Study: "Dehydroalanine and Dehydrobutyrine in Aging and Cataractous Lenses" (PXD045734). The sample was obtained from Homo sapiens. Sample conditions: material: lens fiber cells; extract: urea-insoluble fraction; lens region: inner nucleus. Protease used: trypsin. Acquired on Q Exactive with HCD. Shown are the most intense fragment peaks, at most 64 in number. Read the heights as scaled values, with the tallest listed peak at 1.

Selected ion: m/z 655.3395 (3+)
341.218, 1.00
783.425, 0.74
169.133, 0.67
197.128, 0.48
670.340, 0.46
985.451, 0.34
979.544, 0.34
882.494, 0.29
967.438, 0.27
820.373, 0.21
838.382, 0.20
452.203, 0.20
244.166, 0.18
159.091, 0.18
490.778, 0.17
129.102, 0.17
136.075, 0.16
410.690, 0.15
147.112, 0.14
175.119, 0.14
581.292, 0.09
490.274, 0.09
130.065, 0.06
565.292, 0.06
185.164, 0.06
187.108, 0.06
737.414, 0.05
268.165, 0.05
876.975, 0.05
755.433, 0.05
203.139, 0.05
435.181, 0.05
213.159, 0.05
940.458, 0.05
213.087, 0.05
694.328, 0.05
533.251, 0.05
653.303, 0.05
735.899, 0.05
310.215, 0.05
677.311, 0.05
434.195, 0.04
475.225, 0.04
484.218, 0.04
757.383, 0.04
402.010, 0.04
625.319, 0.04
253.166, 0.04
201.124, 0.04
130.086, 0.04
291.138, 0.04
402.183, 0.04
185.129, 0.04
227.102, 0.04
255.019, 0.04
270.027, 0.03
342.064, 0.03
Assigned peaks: y1-18 = 129.10 | y1-17 = 130.09 | y1 = 147.11 | imm W = 159.09 | internal PV-28 = 169.13 | internal LA = 185.13 | internal VL-28 = 185.16 | internal PV = 197.13 | internal VL = 213.16 | internal EP = 227.10 | y2 = 244.17 | y3 = 341.22 | b7-18(2+) = 410.69 | b3-18 = 434.20 | b3-17 = 435.18 | b3 = 452.20 | b8-18(2+) = 484.22 | y9(2+) = 490.27 | b4 = 565.29 | y5-18 = 581.29 | y6 = 670.34 | b5-17 = 677.31 | b5 = 694.33 | y7 = 783.43 | b7-18 = 820.37 | b7 = 838.38 | y8 = 882.49 | b8-18 = 967.44 | y9 = 979.54 | b8 = 985.45
First choice: QWHLEGSFPVLAT(+27.99)EPPK
How sure: probable, 85%
Next best: none
Modified residues: formylation on T13
Formula: C92H134N22O26
Precursor mass error: +6.5 ppm
Explained intensity: 81%
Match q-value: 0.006
From protein: Beta-crystallin B1 (CRYBB1, P53674)
Protein positions: 236-252
Protein's organism: Homo sapiens
Observed mass: 1962.997 Da
Residues whose order the peaks leave open: Q1-H3, G6-S7, A12-E14